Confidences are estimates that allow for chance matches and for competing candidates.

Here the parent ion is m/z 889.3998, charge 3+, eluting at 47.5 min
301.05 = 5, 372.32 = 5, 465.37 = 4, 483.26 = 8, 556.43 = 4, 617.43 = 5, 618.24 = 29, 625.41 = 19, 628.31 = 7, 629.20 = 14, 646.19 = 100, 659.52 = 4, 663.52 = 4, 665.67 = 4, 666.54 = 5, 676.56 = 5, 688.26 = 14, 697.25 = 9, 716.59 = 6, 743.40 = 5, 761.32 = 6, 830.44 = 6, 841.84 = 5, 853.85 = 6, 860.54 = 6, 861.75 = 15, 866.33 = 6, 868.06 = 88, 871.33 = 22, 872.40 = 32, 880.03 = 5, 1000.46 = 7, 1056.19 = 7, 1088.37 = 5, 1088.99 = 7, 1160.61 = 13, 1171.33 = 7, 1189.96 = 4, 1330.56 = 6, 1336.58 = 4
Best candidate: (+57.02)-GAVRDDC(+57.02)EQM(+15.99)TGLC(+57.02)SC(+57.02)KPGVAGPK - 0.35
Precursor neutral mass: 2665.178 Da
Peak annotations:
- 301.05: y(3)
- 372.32: y(4)
- 556.43: b(5)
- 618.24: b(10)^2+
- 625.41: y(7)
- 628.31: y(12)-H2O^2+
- 629.20: y(12)-NH3^2+
- 688.26: b(12)-H2O^2+
- 697.25: b(12)^2+
- 716.59: y(14)^2+
- 853.85: y(16)^2+
- 1000.46: y(10)
- 1056.19: y(19)^2+
- 1088.37: b(9)
- 1160.61: y(11)
- 1330.56: y(13)
- 1336.58: b(11)

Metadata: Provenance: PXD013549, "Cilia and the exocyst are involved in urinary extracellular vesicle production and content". The sample material stems from Canis lupus familiaris. Sample details: strain: MDCK; material: extracellular vesicles from conditioned medium; medium: MEM with 5% exosome-depleted FBS; extract: ultracentrifugation pellet, tryptic digest. Peptides were generated by digestion with trypsin. Which instrument? LTQ Orbitrap Elite. Fragment m/z values are accurate only to about 0.5.